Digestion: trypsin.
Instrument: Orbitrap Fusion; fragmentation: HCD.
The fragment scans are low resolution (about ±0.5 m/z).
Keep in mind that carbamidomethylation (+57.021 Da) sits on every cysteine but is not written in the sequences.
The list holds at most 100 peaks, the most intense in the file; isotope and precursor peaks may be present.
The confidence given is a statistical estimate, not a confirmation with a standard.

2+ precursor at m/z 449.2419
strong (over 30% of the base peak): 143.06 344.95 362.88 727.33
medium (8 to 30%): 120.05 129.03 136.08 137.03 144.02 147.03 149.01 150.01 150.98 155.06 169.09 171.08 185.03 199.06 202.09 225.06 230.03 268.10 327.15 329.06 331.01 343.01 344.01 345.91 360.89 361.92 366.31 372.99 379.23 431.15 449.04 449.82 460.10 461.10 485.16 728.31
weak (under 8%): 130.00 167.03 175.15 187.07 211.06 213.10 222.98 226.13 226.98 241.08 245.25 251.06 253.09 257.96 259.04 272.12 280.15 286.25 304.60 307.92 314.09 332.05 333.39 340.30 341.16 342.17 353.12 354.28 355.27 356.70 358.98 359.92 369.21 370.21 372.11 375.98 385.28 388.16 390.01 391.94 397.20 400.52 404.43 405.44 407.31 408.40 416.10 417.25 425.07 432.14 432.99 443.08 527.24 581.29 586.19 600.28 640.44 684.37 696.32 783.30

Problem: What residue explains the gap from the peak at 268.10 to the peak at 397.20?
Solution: A difference of 129.10 is observed; it matches glutamate (E), residue mass 129.04.

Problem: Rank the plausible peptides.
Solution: AVSNEELK(+8)
Certainty: secure

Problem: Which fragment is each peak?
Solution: y1-H2O 137.03, a2 143.06, y1 155.06, b2 171.08, a3 230.03, b3 257.96, y2 268.10, b4 372.11, y3-H2O 379.23, y3 397.20, y6 727.33, y6 13C 728.31

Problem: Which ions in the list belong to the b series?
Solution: b2, b3 and b4.

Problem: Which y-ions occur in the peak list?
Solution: y1, y2, y3 and y6.